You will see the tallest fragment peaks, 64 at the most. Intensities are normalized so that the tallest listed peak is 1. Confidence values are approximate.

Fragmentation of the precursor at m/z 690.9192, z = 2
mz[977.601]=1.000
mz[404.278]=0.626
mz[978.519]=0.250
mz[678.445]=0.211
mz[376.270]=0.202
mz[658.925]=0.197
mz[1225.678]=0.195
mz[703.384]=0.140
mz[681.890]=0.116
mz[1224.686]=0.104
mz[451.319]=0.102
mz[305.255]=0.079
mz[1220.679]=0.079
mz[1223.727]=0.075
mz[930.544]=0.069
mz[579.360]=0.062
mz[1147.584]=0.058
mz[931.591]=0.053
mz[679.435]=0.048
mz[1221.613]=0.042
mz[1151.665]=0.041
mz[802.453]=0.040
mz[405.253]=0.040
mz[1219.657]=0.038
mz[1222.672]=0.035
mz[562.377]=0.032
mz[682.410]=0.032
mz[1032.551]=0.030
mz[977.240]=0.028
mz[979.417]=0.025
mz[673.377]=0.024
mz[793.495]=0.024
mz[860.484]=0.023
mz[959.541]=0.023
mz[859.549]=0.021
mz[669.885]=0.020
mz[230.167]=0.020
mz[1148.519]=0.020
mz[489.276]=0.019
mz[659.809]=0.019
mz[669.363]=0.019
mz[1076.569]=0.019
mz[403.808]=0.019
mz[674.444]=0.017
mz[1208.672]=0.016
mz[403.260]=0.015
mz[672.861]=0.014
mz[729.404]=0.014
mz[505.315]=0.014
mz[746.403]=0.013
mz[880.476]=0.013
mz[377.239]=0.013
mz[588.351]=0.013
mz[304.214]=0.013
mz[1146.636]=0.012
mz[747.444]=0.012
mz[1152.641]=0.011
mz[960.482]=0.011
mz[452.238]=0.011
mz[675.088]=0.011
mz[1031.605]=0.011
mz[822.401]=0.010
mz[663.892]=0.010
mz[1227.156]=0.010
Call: [TMTpro]-VPSDVQK[TMTpro] (0.99)
Modifications: a TMTpro tag on the N-terminus and a TMTpro tag on K7
Molecular formula: C49[13C]14H107N11[15N]4O18
Precursor error: -2.3 ppm
Matched intensity: 37%
Residues whose order the peaks leave open: none
Annotation:
376.270	a1
404.278	b1
451.319	y1
489.276	y6(2+)
579.360	y2
588.351	b3
678.445	y3
681.890	prec-H2O(2+)
682.410	prec-NH3(2+)
703.384	b4
793.495	y4
802.453	b5
880.476	y5
930.544	b6
959.541	y6-H2O
960.482	y6-NH3

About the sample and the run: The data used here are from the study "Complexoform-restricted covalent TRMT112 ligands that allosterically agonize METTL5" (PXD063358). The sample analysed here came from Homo sapiens. Chemical proteomic (activity-based protein profiling) study of bicyclopyrrolidine acrylamide stereoprobes to find proteins they engage stereoselectively in human cancer cells, leading to a TRMT112 ligand that acts only in the METTL5 complex. These runs are fractions of one TMT multiplex from protein-directed ABPP in Ramos cells pretreated with non-alkyne competitors or DMSO and then with stereomatched alkyne probes. Sample details: strain: Ramos; material: cells; extract: streptavidin enrichment of probe-labelled proteins (protein-directed ABPP); method: TMT multiplex, MS3, Orbitrap; multiplexed conditions: DMSO or competitors FWG-1A, FWG-1B, FWG-2A, FWG-2B (50 µM, 3 h) followed by alkyne probes FWG-3A, FWG-3B, FWG-4A, FWG-4B (10 µM, 1 h); fraction: 07. The protease used was trypsin. Fragmentation technique: CID.